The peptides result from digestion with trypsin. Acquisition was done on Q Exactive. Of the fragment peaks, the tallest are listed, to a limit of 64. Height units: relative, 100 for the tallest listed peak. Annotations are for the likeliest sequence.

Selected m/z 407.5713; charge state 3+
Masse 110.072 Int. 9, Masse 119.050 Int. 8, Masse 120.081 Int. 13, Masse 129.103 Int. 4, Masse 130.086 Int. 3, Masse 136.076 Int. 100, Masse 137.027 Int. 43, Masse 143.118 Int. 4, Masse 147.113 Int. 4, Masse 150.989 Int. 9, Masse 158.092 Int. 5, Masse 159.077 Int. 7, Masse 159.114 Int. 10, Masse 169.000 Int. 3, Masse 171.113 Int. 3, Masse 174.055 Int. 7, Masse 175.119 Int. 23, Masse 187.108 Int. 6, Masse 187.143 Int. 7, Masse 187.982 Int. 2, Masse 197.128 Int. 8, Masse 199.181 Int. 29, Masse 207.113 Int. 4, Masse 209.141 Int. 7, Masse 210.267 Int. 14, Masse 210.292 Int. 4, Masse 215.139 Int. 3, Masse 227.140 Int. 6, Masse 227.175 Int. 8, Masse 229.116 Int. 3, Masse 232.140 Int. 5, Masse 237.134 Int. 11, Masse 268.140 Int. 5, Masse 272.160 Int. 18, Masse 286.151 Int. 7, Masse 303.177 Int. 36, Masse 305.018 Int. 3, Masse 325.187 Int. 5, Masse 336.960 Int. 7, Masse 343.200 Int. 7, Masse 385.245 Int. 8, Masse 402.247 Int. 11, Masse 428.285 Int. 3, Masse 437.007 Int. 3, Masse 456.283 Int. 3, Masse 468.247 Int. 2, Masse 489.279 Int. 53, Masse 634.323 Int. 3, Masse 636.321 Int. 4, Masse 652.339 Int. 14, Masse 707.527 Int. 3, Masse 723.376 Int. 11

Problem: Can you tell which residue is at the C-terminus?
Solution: R, arginine.

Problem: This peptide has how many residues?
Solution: Peptide length = 11 residues.

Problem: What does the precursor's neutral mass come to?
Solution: Evaluating 3 × (m/z − 1.00728) gives 1219.692 Da.

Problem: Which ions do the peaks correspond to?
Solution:
  175.119 y1 +R
  303.177 y2 +Q
  402.247 y3 +V
  489.279 y4 +S
  652.339 y5 +Y
  723.376 y6 +A
  227.175 b2 +LI
  385.245 b4 +TG
  158.092 y1-NH3
  286.151 y2-NH3
  199.181 a2
  143.118 GL-CO internal
  159.077 TG internal
  159.114 SV-CO internal
  171.113 GL internal
  187.108 SV internal
  187.143 IT-CO internal
  197.128 IT-H2O internal
  215.139 IT internal
  272.160 ITG internal
  343.200 TGLA internal
  136.076 imm(Y)

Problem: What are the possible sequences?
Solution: LITGLAYSVQR
Posterior probability: 99%